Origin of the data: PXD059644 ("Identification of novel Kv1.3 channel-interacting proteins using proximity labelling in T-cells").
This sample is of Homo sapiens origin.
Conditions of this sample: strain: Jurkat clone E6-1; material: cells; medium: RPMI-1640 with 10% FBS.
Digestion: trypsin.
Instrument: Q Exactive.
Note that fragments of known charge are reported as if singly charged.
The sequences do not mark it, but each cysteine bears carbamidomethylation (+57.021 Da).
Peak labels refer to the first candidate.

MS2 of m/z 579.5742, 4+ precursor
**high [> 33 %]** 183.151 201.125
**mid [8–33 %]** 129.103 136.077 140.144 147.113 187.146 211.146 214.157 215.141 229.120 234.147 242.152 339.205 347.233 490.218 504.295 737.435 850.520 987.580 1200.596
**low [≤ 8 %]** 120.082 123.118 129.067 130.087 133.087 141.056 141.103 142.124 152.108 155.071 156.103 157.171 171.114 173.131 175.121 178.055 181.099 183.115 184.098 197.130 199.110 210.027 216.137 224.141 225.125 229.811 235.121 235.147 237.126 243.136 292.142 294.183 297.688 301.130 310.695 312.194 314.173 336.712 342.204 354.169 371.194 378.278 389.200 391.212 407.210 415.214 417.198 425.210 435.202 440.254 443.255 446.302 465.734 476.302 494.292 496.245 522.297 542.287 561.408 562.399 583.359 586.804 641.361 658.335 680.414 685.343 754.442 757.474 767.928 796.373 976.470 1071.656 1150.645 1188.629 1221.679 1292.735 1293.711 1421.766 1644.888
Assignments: 147.113 is y1 +K, 234.147 is y2 +S, 347.233 is y3 +I, 446.302 is y4 +V, 583.359 is y5 +H, 680.414 is y6 +P, 737.435 is y7 +G, 850.520 is y8 +L, 987.580 is y9 +H, 494.292 is y9(2+), 1150.645 is y10 +Y, 1221.679 is y11 +A, 1421.766 is y13 +EA, 767.928 is y14(2+) +I, 229.120 is b2 +DI, 342.204 is b3 +L, 443.255 is b4 +T, 129.103 is y1-18, 130.087 is y1-17, 216.137 is y2-18, 215.141 is y4-17(2+), 1644.888 is y15-18, 522.297 is b5-18, 201.125 is a2, 171.114 is int(LG), 181.099 is int(TP-18), 183.151 is int(PI-28), 199.110 is int(TP), 211.146 is int(PI), 214.157 is int(IQ-28), 225.125 is int(IE-18), 235.121 is int(PH), 242.152 is int(IQ), 243.136 is int(IE), 292.142 is int(GPH), 294.183 is int(LTP-18), 301.130 is int(YH), 312.194 is int(LTP), 314.173 is int(IEA), 339.205 is int(PIQ), 371.194 is int(QIE), 391.212 is int(GPHV), 440.254 is int(TPIQ), 136.077 is imm Y
Assignment: DILTPIQIEAAYHLGPHVISK
Confidence: 0.99
Modifications: none
Elemental formula: C107H171N27O30
Precursor mass error: -0.4 ppm
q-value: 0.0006
Source protein: Integrin alpha-4 (ITGA4, P13612)
Position in protein: 570-590
Species: Homo sapiens
Precursor neutral mass: 2314.268 Da
Residues whose order the peaks leave open: D1-I2, P5-Q7, E9-A10